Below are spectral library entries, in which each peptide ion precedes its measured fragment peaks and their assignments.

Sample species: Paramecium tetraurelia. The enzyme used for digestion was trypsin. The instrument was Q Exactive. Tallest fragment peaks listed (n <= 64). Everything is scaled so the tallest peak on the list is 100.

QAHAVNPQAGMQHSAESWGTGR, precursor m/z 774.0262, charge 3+
101.074 6
104.054 9 immonium M
110.072 42 immonium H
129.102 20
136.078 9
147.113 8
182.092 9 b2-H2O
209.103 16 int. AH
225.099 6 int. HS
226.118 9 int. PQ
253.093 24
262.140 16
292.151 6
308.152 8
319.151 9 b3-H2O
320.135 17 b3-NH3
337.162 15 b3
368.135 10
390.202 6
391.173 16 b4-NH3
408.199 7 b4
422.216 6 int. HAVN
490.241 10 b5-NH3
507.261 9 b5
535.244 7 y10-H2O²⁺
544.250 14 y10²⁺
576.289 7 y5
599.270 8 y11-H2O²⁺
603.298 6 b6-H2O
604.283 16 b6-NH3
607.218 7
621.312 9 b6
659.241 24
663.321 16 y6
689.791 7
701.987 14
707.659 27 y20³⁺
735.311 6
737.819 15 y14²⁺
747.302 15
755.317 7
762.017 16
768.019 51 p-H2O³⁺
772.326 100
792.359 14 y7
801.850 6 y15²⁺
832.870 6
841.374 14 y16-H2O²⁺
850.383 70 y16²⁺
863.398 25 y8
898.386 19
907.404 24 y17²⁺
950.432 50 y9
956.941 20 y18²⁺
992.457 18 y19²⁺
1013.403 9
1036.424 8
1060.987 14 y20²⁺
1087.493 36 y10
1126.484 7
1215.557 17 y11
1241.517 6
1403.613 14 y13
1474.645 12 y14
Match probability: 99%

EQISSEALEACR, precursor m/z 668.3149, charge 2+
102.056 10 a1
120.082 20
122.090 5
129.081 33
145.098 7
147.085 14
149.047 5
167.056 14
171.149 45
173.110 16
175.117 15 y1
199.144 55
201.123 14
212.103 7
219.150 6
225.044 15
239.095 16
240.098 45 b2-H2O
251.070 6
258.109 36 b2
275.140 5
285.010 14
288.118 5 int. SEA
298.214 7
299.067 11
300.160 5
320.161 12
325.178 9
341.018 10
343.133 5
349.165 13 y3
353.182 14 b3-H2O
355.070 20
359.029 100
360.023 11
371.192 6 b3
399.261 4
419.003 5
429.089 12
440.219 10
475.251 7
478.207 14 y4
518.794 7
568.328 9
574.321 4
591.292 15 y5
617.344 5
634.367 63
650.287 5
662.329 28 y6
747.453 13
791.372 20 y7
817.405 11
848.497 20
878.403 41 y8
916.474 15
935.535 37
947.418 4 y9-H2O
965.436 98 y9
1015.534 6
1018.563 5
1036.580 59
1078.521 53 y10
1135.646 42
Match probability: 99%

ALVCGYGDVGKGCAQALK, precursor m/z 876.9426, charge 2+
100.946 2
110.833 2
122.082 30
129.103 14 y1-H2O
136.076 3 immonium Y
147.114 3 y1
157.134 10 a2
161.813 3
185.129 26 b2
194.376 2
203.084 3
224.126 4
246.110 6
260.199 4 y2
274.866 3
284.198 9 b3
303.169 3
311.027 2
312.032 3
321.131 100
331.234 3 y3
345.157 3
367.922 3
578.278 7
616.277 3
672.364 4
686.982 5
690.359 5 y7
735.342 4 y15²⁺
784.875 5 y16²⁺
818.453 4 y8
1146.604 4 y12
1309.643 3 y13
1367.683 3
1469.659 11 y15
1799.853 4
Match probability: 99%

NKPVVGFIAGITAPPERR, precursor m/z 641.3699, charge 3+
120.082 1 immonium F
129.103 18
136.076 1
166.114 1 y2²⁺
169.134 5 int. PV-CO
175.120 3 y1
184.110 6
197.128 4 int. PV
198.121 3
209.093 14
225.136 2 b2-H2O
226.120 10 b2-NH3
243.146 3 b2
251.068 2
292.216 1
296.197 2 int. PVV
331.220 2 y2
337.126 2
374.245 1
377.172 2
500.289 2 int. PVVGF
560.296 8
560.657 1 y16³⁺
576.293 15
590.842 1 y11²⁺
603.353 1 y17³⁺
606.682 2
622.278 1
635.693 1 p-NH3³⁺
637.341 2 y5-NH3
654.371 2 y5
664.374 2 y12²⁺
692.887 10 y13²⁺
742.421 17 b7
791.956 8 y15²⁺
818.472 2
826.451 1 y7
831.472 3 y16-H2O²⁺
840.482 100 y16²⁺
996.560 1 y9
1050.572 1 y10-NH3
1067.585 2 y10
Match probability: 99%